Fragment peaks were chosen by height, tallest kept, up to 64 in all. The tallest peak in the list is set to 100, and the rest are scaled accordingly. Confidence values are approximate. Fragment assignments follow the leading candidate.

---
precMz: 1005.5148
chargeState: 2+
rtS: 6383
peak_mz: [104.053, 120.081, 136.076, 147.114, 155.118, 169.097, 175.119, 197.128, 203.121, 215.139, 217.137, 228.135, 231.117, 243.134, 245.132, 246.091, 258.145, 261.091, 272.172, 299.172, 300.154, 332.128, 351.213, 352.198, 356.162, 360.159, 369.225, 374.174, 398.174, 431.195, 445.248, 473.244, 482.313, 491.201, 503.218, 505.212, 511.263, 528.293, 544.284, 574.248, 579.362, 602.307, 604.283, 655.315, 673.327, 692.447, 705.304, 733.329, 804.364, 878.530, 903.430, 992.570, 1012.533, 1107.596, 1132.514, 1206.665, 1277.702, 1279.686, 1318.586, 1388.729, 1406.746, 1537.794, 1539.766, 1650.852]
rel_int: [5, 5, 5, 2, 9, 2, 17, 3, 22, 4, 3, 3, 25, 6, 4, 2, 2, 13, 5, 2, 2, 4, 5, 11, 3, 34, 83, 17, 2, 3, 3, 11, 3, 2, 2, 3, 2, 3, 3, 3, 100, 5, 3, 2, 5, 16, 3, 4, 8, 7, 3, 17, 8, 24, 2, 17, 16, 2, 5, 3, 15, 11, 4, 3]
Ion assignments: no assignments
Rank 1: none found

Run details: Peptides were generated by digestion with trypsin. The peptide ions were fragmented by HCD.